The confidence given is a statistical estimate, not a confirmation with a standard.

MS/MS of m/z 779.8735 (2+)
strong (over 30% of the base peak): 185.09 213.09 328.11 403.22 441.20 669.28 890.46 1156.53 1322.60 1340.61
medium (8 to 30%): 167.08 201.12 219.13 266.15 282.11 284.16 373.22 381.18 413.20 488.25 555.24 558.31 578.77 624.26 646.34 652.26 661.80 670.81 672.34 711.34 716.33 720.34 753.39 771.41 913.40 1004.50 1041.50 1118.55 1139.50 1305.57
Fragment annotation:
- 219.13: y_2
- 403.22: y_4
- 646.34: y_6
- 890.46: y_8
- 1004.50: y_9
- 1118.55: y_10
- 213.09: b_2
- 328.11: b_3
- 441.20: b_4
- 555.24: b_5
- 669.28: b_6
- 913.40: b_8
- 1041.50: b_9
- 1156.53: b_10
- 578.77: b_10++
- 1340.61: b_12
- 670.81: b_12++
- 720.34: b_13++
- 201.12: y_2-H2O
- 652.26: b_6-NH3
- 1139.50: b_10-NH3
- 1322.60: b_12-H2O
- 661.80: b_12-H2O++
- 711.34: b_13-H2O++
- 185.09: a_2
- 413.20: a_4
- 266.15: int. PSV-H2O
- 284.16: int. PSV
- 373.22: int. PFK
- 488.25: int. PFKD
- 672.34: int. PFKDPS
Top candidate: DPDLNNPFKDPSVT 0.95
Monoisotopic mass: 1557.7311 Da; Matched intensity: 86%; Bond coverage: 10 of 13; Protein: Secretory carrier-associated membrane protein 1 (SCAMP1, O15126)

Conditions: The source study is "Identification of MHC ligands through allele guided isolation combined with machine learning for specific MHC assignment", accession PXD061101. This sample is of Homo sapiens origin. Experimental condition: strain: LP-1; material: cell line MHC class I immunopeptides; extract: 35% acetonitrile C18 elution. Prep note: protease digestion skipped. Instrument and fragmentation method: Q Exactive, HCD.